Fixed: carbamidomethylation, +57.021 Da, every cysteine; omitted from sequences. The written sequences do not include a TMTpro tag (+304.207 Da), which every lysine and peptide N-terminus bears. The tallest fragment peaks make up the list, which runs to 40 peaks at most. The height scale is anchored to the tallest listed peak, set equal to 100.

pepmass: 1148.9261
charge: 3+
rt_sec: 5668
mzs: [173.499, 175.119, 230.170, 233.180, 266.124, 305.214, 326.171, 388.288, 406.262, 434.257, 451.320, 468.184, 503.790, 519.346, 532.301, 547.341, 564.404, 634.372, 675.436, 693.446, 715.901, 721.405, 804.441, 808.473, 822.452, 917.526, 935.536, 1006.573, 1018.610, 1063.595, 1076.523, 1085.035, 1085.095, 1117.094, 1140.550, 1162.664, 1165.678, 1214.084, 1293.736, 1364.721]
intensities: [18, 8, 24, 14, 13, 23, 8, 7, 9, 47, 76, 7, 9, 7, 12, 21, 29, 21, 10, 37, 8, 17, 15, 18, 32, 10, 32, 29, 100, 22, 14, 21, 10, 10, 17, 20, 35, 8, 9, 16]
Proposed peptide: ELSSTLAGVSDVSFDSDHQFPLDELK (prob. 0.99)
PTMs: only the fixed ones
Molecular formula: C140[13C]14H240N32[15N]4O52
Calculated monoisotopic mass: 3443.7593 Da
Precursor mass error: -0.8 ppm
Matched intensity: 84%
Bonds covered: 18 of 25
Peak annotations:
1018.610 y6
451.320 y1
434.257 b1
693.446 y3
1165.678 y7
822.452 b5
935.536 b6
564.404 y2
1006.573 b7
305.214 whole tag
1063.595 b8
634.372 b3
547.341 b2
1162.664 b9
808.473 y4
1140.550 b19^2
721.405 b4
1364.721 b11
804.441 b5-H2O
1076.523 b18^2
266.124 int(HQ)
675.436 y3-H2O
917.526 b6-H2O
406.262 a1
1293.736 y8
715.901 y9^2
1214.084 b20^2
326.171 int(PLD)
519.346 a2
468.184 int(SDHQ)

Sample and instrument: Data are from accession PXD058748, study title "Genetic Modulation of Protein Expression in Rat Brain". Source organism: Rattus norvegicus. The sample: material: whole brain. Proteolysis: trypsin. Instrument: Orbitrap Fusion, HCD.